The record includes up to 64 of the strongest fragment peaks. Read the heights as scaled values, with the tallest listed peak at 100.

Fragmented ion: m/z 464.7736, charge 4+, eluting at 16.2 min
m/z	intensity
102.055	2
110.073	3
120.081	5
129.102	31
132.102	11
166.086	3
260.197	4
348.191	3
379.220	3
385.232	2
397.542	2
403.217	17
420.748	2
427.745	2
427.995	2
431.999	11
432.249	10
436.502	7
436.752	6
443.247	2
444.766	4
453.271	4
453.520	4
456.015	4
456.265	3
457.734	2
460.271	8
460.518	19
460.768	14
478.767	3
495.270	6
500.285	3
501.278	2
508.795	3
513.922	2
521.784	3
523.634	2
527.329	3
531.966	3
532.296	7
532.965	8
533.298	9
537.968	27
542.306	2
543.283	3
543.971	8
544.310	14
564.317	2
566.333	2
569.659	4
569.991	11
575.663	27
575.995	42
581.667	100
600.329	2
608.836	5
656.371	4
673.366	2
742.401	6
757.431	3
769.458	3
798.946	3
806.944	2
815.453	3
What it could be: {"IKRLEEAQSKRQEKL": 0.99}
Mods: none
Calculated monoisotopic mass: 1855.0639 Da
Precursor error: +0.7 ppm
Explained intensity: 59%
Bond coverage: 7 of 14
From protein: 1-phosphatidylinositol 4,5-bisphosphate phosphodiesterase beta-1 (PLCB1, Q9NQ66)
Position in protein: 1110-1124
Taxon: Homo sapiens
Neutral mass: 1855.065 Da
Order not shown by the fragments: K2-E5, S9-E13
Assignments: y14^3+ at 581.67, b14^3+ iso1 at 576.00, b14^3+ at 575.66, precursor-17^4+ at 460.52, precursor-17^4+ iso1 at 460.77, y9^2+ at 544.31, y1 at 132.10, b13^3+ iso1 at 533.30, precursor-18^4+ at 460.27, b13^3+ at 532.97, y14^4+ at 436.50, y14^4+ iso1 at 436.75, y10^2+ at 608.84, y2 at 260.20, y5-17 at 656.37, y7^2+ at 444.77, b13^2+ at 798.95, y8-17^2+ at 500.29, b6 at 769.46, KRLE internal at 527.33, y8^2+ at 508.80, b6^2+ at 385.23, KRQE internal at 542.31, b7^2+ at 420.75, imm. E at 102.06

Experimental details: Taxonomy: Homo sapiens. Sample details: material: prefrontal cortex, sarkosyl-insoluble filament extract; clinical group: FTLD-TDP type C; extract: sarkosyl-insoluble, chymotrypsin digest; fraction: 3. Digestion: chymotrypsin. Data were collected with HCD fragmentation on Q Exactive Plus.